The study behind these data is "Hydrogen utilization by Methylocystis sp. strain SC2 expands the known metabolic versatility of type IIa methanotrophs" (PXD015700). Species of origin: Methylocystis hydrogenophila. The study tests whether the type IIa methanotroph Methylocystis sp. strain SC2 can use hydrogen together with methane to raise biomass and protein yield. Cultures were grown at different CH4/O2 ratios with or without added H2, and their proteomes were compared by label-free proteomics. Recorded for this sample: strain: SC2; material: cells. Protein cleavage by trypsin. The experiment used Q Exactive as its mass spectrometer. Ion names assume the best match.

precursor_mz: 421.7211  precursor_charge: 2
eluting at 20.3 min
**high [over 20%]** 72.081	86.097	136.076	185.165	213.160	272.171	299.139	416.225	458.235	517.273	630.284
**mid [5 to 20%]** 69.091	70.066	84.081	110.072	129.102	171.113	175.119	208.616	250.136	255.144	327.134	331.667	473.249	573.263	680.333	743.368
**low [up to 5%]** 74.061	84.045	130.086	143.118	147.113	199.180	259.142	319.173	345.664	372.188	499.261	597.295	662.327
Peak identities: y6 = 630.284, a2 = 185.165, imm(L/I) = 86.097, imm(V) = 72.081, y4 = 458.235, y2 = 272.171, b2 = 213.160, y7 = 743.368, imm(P) = 70.066, y1 = 175.119, y2-NH3 = 255.144, y5 = 573.263, internal LG = 171.113, y7(2+) = 372.188, internal LG-CO = 143.118, imm(E-H2O) = 84.045
Sequence: VLGDGEPR
Assignment confidence: 99%
Competing matches: n/a
Chemical formula: C35H59N11O13
Monoisotopic mass: 841.4294 Da
Precursor error: -2.1 ppm
Intensity explained: 64%
Cleavages seen: 6 of 7
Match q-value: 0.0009
Precursor neutral mass: 841.428 Da
Likely co-fragmented peptide: YYTPSGR, charge 2, m/z 422.20; its peaks: y3 = 319.173, b2 = 327.134, y4 = 416.225, y5 = 517.273, y6 = 680.333